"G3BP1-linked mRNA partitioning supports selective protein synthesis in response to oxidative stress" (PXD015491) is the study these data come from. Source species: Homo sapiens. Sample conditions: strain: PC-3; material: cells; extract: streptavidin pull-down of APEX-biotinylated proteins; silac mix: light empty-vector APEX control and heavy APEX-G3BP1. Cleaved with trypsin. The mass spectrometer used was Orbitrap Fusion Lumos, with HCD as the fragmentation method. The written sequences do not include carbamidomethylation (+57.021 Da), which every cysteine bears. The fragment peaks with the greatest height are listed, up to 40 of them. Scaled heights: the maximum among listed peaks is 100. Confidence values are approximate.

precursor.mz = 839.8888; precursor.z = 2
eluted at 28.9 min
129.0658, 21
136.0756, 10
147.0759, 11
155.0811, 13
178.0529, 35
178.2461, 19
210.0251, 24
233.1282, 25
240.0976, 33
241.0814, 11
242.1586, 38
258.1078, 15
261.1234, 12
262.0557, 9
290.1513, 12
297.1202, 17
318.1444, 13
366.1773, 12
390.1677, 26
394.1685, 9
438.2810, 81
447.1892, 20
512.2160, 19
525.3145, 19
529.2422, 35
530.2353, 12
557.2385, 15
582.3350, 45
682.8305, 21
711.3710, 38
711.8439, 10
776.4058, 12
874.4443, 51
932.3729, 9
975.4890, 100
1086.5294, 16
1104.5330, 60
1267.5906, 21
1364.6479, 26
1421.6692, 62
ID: EQGPYETYEGSPVSK[Label:13C(6)15N(2)] (confidence 99%)
Modified residues: a heavy SILAC label on K15; Chemical formula: C67[13C]6H107N15[15N]2O28; Error: +1.0 ppm; Share of listed intensity explained: 77%; Measured neutral mass: 1677.763 Da; Residues the ladder does not order: E1-Q2, P12-V13, S14-K15
Peaks accounted for: 136.08: imm Y, 155.08: int(GP), 233.13: int(PY-CO), 240.10: b2-H2O, 241.08: b2-NH3, 242.16: y2, 258.11: b2, 261.12: int(PY), 297.12: b3-H2O, 318.14: int(GPY), 390.17: int(PYE), 394.17: b4-H2O, 438.28: y4, 447.19: int(GPYE), 525.31: y5, 557.24: b5-H2O, 582.34: y6, 682.83: y12++, 711.37: y7, 874.44: y8, 975.49: y9, 1086.53: y10-H2O, 1104.53: y10, 1267.59: y11, 1364.65: y12, 1421.67: y13